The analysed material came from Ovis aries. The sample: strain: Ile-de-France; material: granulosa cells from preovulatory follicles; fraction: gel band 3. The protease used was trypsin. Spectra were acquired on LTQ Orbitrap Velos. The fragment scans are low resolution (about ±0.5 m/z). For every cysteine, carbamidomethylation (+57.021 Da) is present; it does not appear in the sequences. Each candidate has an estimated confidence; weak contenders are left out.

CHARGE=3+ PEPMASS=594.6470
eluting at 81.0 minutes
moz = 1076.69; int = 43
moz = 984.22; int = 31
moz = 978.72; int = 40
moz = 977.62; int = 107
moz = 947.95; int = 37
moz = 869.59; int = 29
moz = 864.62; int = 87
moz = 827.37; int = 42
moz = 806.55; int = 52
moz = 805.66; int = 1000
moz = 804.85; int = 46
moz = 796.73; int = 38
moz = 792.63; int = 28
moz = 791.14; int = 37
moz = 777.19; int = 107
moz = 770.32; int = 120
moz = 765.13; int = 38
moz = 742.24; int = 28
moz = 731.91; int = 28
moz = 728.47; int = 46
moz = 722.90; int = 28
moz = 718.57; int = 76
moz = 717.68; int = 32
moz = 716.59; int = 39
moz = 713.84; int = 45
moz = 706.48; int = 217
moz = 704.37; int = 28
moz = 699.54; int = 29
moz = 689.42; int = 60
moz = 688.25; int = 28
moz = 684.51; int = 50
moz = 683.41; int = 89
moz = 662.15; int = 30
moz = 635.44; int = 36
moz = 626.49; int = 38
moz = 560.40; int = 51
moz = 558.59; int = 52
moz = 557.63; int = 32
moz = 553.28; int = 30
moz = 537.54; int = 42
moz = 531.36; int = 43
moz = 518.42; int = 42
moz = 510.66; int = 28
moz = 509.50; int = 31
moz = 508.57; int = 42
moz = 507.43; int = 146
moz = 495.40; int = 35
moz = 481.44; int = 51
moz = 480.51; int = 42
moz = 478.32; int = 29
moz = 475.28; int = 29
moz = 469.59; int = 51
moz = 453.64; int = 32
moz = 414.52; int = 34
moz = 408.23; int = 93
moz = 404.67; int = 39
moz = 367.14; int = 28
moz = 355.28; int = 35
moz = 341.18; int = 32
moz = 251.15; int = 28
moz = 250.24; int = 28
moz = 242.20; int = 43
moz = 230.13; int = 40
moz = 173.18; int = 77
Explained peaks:
173.18 b2
408.23 y4
495.40 b6-H2O
507.43 y5
508.57 y5 13C
560.40 y6-H2O
635.44 y12²⁺
689.42 y7-NH3
706.48 y7
728.47 y14²⁺
777.19 y15²⁺
805.66 y8 or y16²⁺
864.62 b9
977.62 b10
978.72 b10 13C
1076.69 b11
Rank 1: TAGPSVSELIVQAVSSSK plus a sodium ion in place of a proton (+21.982 Da), site not determined, probability 0.90
Source protein: H1.1 linker histone, cluster member (H1-1, A0AC11D1V3)
Species: Ovis aries